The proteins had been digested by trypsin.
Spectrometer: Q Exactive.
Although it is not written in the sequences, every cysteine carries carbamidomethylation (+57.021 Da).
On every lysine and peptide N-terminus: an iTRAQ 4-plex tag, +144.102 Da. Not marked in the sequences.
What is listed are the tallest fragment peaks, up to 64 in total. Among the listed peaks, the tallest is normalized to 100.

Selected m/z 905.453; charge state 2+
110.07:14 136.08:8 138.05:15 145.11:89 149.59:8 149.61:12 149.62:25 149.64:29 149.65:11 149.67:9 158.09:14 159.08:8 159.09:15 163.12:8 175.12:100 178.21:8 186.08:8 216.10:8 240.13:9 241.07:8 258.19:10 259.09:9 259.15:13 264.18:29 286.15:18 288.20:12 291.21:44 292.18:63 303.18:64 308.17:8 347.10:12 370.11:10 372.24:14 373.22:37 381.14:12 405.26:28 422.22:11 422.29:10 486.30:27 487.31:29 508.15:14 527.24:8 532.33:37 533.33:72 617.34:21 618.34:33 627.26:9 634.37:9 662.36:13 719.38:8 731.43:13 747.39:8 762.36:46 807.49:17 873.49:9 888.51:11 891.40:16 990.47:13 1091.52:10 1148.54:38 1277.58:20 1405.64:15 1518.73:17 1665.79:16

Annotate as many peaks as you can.
145.11 (whole tag); 158.09 (y1-NH3); 159.08 (GT internal); 175.12 (y1); 264.18 (a1); 286.15 (y2-NH3); 292.18 (b1); 303.18 (y2); 347.10 (EGC internal); 405.26 (b2); 634.37 (a4); 662.36 (b4); 719.38 (b5); 762.36 (y6); 891.40 (y7); 990.47 (y8); 1091.52 (y9); 1148.54 (y10); 1277.58 (y11); 1405.64 (y12); 1518.73 (y13)

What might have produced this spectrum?
FLQEGTVEGCLEQR (confident, 99%)